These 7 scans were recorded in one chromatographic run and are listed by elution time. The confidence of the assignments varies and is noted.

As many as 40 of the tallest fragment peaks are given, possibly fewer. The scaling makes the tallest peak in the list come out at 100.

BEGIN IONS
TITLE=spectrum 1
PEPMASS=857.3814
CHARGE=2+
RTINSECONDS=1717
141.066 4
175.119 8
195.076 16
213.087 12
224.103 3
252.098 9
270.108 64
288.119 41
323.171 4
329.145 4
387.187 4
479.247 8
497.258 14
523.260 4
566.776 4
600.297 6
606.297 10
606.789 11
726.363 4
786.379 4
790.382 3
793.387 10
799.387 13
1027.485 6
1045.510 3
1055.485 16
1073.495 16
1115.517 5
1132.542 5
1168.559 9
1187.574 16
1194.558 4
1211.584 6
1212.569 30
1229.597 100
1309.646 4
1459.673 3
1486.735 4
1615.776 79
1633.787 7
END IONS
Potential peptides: {"[Acetyl]-STGVPSGSSAATGS[Phospho]NRR": "45%", "[Acetyl]-STGVPSGSSAAT[Phospho]GSNRR": "20%", "[Acetyl]-STGVPSGS[Phospho]SAATGSNRR": "10%", "[Acetyl]-STGVPSGSS[Phospho]AATGSNRR": "10%"}
These differ only in where the modification sits.
Precursor neutral mass: 1712.748 Da
Assigned peaks, assuming the first:
175.12  y1
288.12  b3
387.19  b4
1045.51  y11-98
523.26  y11-98^2
1132.54  y12-98
566.78  y12-98^2
1229.60  y13-98
1486.74  y16-98
213.09  b2-18
270.11  b3-18
1027.49  b12-18
329.15  internal-PSGS

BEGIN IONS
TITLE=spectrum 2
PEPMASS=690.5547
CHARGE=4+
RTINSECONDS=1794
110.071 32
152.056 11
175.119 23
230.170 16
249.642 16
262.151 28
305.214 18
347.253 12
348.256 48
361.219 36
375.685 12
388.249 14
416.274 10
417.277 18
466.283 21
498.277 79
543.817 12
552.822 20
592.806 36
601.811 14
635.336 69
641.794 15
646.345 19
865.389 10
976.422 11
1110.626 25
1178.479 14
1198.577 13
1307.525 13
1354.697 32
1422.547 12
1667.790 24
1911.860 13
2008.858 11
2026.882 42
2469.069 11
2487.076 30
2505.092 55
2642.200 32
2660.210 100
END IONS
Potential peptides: {"[TMTpro]-K[TMTpro]EEDEDES[Phospho]DEDDHHVSR": "99%"}
Chemical formula: C96[13C]14H170N27[15N]4O49P
Bond coverage: 9 of 16
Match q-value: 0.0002
Precursor neutral mass: 2758.190 Da
Assigned peaks:
175.12  y1
262.15  y2
361.22  y3
498.28  y4
249.64  y4^2
635.34  y5
375.69  y6^2
865.39  y7
1110.63  b4
1354.70  b6
976.42  y8-18
1178.48  y10-98
1307.53  y11-98
1422.55  y12-98
1667.79  b9-98
1911.86  b11-98
2026.88  b12-98
110.07  H immonium
305.21  cleaved tag

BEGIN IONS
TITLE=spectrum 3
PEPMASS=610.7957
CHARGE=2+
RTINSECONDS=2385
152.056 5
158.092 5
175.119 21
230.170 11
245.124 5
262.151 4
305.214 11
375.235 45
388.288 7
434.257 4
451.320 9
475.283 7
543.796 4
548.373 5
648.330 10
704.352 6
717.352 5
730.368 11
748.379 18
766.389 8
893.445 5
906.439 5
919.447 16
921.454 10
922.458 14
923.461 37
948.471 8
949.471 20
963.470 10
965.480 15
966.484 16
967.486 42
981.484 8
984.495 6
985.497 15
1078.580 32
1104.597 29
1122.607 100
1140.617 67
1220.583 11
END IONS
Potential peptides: {"[TMTpro]-TS[Phospho]ASDLSR": "85%", "[TMTpro]-T[Phospho]SASDLSR": "10%"}
These differ only in where the modification sits.
Chemical formula: C40[13C]7H83N12[15N]2O21P
Bond coverage: 4 of 7
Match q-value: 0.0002
Precursor neutral mass: 1219.577 Da
Assigned peaks, assuming the first:
175.12  y1
262.15  y2
375.24  y3
648.33  y6
158.09  y1-17
245.12  y2-17
717.35  y7-98
475.28  b2-98
748.38  b5-98
1220.58  prec
305.21  cleaved tag

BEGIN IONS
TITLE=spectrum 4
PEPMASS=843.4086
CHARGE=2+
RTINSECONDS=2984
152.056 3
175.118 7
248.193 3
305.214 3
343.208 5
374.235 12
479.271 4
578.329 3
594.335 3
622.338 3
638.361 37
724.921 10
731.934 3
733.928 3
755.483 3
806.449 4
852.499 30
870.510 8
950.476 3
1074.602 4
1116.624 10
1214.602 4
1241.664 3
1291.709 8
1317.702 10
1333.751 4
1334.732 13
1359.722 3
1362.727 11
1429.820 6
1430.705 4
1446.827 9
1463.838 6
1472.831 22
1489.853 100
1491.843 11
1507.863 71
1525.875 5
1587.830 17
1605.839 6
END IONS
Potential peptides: {"[TMTpro]-S[Phospho]PGRVS[Phospho]PPTPAR": "80%", "[TMTpro]-S[Phospho]PGRVSPPT[Phospho]PAR": "10%"}
These differ only in where the modification sits.
Precursor neutral mass: 1684.803 Da
Assigned peaks, assuming the first:
175.12  y1
343.21  y3
638.36  y6
1214.60  y11
806.45  y8-98
1116.62  y11-98
950.48  b6-98
305.21  cleaved tag

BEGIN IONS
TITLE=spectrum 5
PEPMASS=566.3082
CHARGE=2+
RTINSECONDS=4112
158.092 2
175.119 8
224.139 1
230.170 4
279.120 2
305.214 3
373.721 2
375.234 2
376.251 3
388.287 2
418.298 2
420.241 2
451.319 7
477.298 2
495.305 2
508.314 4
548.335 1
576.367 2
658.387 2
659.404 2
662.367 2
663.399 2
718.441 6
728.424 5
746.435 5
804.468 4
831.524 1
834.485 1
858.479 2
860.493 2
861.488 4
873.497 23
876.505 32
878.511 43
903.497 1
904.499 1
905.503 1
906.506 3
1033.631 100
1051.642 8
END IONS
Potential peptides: {"[TMTpro]-ATLS[Phospho]SIR": "85%", "another sequence or form": "15%"}
Chemical formula: C39[13C]7H84N11[15N]2O17P
Bond coverage: 4 of 6
Precursor neutral mass: 1130.602 Da
Assigned peaks:
175.12  y1
375.23  y3
376.25  b1
477.30  b2
158.09  y1-17
658.39  y6-98
659.40  b4-98
746.44  b5-98
305.21  cleaved tag

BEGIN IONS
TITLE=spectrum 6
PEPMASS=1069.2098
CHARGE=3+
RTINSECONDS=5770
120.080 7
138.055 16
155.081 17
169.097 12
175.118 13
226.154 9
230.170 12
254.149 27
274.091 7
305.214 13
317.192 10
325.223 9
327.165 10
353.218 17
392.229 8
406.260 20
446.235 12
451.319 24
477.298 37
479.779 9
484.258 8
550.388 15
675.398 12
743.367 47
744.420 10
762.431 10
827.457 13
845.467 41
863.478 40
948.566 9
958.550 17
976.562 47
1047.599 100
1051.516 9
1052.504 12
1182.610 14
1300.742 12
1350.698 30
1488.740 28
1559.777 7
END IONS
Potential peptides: {"[TMTpro]-TAPTSTIAPGVVMASS[Phospho]PALPTQPAEEAAR": "80%", "[TMTpro]-TAPTSTIAPGVVMAS[Phospho]SPALPTQPAEEAAR": "20%"}
These differ only in where the modification sits.
Precursor neutral mass: 3204.608 Da
Assigned peaks, assuming the first:
175.12  y1
317.19  y3
446.24  y4
743.37  y7
1182.61  y11
1350.70  y13
406.26  b1
477.30  b2
675.40  b4
762.43  b5
863.48  b6
976.56  b7
1047.60  b8
1300.74  b11
1051.52  y10-18
1052.50  y10-17
744.42  b5-18
845.47  b6-18
958.55  b7-18
948.57  a7
155.08  internal-PG
169.10  internal-AP
254.15  internal-PGV
327.17  internal-PTQ
353.22  internal-PGVV
484.26  internal-PGVVM
305.21  cleaved tag

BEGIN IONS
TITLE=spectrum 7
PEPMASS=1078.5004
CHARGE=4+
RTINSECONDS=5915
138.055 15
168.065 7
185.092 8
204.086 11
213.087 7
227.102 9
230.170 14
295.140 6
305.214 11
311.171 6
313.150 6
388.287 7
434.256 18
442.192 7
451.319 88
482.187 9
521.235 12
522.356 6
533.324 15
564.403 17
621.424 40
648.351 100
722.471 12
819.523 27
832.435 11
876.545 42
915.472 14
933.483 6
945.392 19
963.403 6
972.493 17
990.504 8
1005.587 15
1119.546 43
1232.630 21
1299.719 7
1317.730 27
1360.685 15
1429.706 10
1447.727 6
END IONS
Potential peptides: {"[TMTpro]-EVDPSTGELQSLQM[Oxidation]PES[Phospho]EGPS[Phospho]SLDPSQEGPTGLK[TMTpro]": "25%", "[TMTpro]-EVDPSTGELQSLQM[Oxidation]PES[Phospho]EGPSS[Phospho]LDPSQEGPTGLK[TMTpro]": "25%", "[TMTpro]-EVDPSTGELQSLQM[Oxidation]PESEGPS[Phospho]S[Phospho]LDPSQEGPTGLK[TMTpro]": "25%", "another sequence or form": "25%"}
These differ only in where the modification sits.
Precursor neutral mass: 4309.972 Da
Assigned peaks, assuming the first:
451.32  y1
564.40  y2
621.42  y3
722.47  y4
819.52  y5
876.55  y6
1005.59  y7
1317.73  y10
434.26  b1
533.32  b2
648.35  b3
832.44  b5
933.48  b6
990.50  b7
1119.55  b8
1232.63  b9
1360.69  b10
1447.73  b11
1299.72  y10-18
915.47  b6-18
972.49  b7-18
1429.71  b11-18
185.09  internal-PS
213.09  internal-DP
227.10  internal-PE
295.14  internal-PSQ-18
313.15  internal-PSQ
442.19  internal-PSQE
305.21  cleaved tag

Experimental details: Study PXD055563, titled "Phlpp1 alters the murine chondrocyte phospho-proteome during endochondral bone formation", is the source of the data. The origin of the sample is Mus musculus. Sample details: material: chondrocytes; extract: phosphopeptide enriched (Fe-NTA); fraction: 08. Digestion: trypsin. Instrument for these spectra: Orbitrap Fusion Lumos.